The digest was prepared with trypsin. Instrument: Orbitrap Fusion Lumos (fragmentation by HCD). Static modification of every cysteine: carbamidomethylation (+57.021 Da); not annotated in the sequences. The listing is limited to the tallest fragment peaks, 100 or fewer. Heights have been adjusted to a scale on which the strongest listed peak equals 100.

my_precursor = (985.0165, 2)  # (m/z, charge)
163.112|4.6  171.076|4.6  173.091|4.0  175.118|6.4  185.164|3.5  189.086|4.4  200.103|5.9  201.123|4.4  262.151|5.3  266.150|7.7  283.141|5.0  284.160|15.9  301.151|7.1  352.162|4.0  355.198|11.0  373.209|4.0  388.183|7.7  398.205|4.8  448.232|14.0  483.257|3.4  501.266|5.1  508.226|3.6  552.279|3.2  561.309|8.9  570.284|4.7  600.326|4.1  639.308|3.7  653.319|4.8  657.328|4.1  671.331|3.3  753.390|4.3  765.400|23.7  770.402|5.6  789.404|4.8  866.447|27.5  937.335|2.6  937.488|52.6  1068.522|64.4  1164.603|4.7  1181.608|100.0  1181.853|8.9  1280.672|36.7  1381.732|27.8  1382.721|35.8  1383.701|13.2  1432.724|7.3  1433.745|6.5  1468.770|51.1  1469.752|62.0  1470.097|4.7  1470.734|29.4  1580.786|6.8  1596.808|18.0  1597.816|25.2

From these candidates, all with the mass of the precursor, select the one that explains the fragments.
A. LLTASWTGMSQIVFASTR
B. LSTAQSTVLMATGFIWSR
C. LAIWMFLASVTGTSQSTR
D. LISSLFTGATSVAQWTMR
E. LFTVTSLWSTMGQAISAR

Answer: B

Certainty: 0.99
Interpreted peaks: 1181.608 -> y10+; 1068.522 -> y9+; 937.488 -> y8+; 1468.770 -> y13+; 1280.672 -> y11+; 1381.732 -> y12+; 866.447 -> y7+; 1597.816 -> y14+ iso1; 765.400 -> y6+; 1596.808 -> y14+; 284.160 -> b3-H2O+; 448.232 -> y3+; 355.198 -> b4-H2O+; 561.309 -> y4+; 388.183 -> STAQ internal; 301.151 -> TAQ internal; 175.118 -> y1+; 200.103 -> AQ internal; 770.402 -> b8-H2O+; 262.151 -> y2+; 501.266 -> b5+; 283.141 -> TAQ-H2O internal; 1164.603 -> y10-NH3+; 570.284 -> b6-H2O+; 171.076 -> ST-H2O internal; 189.086 -> ST internal; 201.123 -> b2+; 173.091 -> TA internal; 373.209 -> b4+; 483.257 -> b5-H2O+; 671.331 -> b7-H2O+